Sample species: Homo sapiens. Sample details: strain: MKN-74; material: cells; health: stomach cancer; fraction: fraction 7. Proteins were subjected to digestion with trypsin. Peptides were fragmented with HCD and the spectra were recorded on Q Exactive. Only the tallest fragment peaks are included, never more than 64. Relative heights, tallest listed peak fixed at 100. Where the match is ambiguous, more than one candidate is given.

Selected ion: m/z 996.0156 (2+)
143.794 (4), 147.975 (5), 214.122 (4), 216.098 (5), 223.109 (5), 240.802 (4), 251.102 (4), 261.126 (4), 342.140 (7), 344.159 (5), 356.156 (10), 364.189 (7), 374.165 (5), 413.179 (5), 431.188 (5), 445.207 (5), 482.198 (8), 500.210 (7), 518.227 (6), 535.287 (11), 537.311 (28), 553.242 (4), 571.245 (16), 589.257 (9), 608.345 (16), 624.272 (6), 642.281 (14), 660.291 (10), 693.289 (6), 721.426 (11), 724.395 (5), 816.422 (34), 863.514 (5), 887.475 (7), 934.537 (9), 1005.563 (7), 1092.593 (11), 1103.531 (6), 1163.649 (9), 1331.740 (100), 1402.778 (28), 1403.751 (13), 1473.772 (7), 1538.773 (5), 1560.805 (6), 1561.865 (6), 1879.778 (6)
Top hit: SGASGASAAPAASAAAALAPSATR(+6)
Assignment confidence: 99%
Other possibilities: nothing close
Elemental formula: C75[13C]6H137N27O31; Monoisotopic mass: 1990.0175 Da; Matched intensity: 62%; Source protein: Centromere protein V (CENPV, Q7Z7K6); Neutral mass: 1990.017 Da; Residues the ladder does not order: S1-A3, S4-A6, P10-A11, P20-R24
What each peak is:
143.794 4 ?
147.975 5 ?
214.122 4 ?
216.098 5 b3
223.109 5 ?
240.802 4 ?
251.102 4 ?
261.126 4 ?
342.140 7 b5-H2O
344.159 5 ?
356.156 10 ?
364.189 7 ?
374.165 5 ?
413.179 5 b6-H2O
431.188 5 b6
445.207 5 ?
482.198 8 ?
500.210 7 b7-H2O
518.227 6 b7
535.287 11 ?
537.311 28 y5
553.242 4 ?
571.245 16 b8-H2O
589.257 9 b8
608.345 16 y6
624.272 6 ?
642.281 14 b9-H2O
660.291 10 b9
693.289 6 ?
721.426 11 y7
724.395 5 ?
816.422 34 ?
863.514 5 y9
887.475 7 ?
934.537 9 y10
1005.563 7 y11
1092.593 11 y12
1103.531 6 ?
1163.649 9 y13
1331.740 100 y15
1402.778 28 y16
1403.751 13 ?
1473.772 7 ?
1538.773 5 ?
1560.805 6 ?
1561.865 6 ?
1879.778 6 ?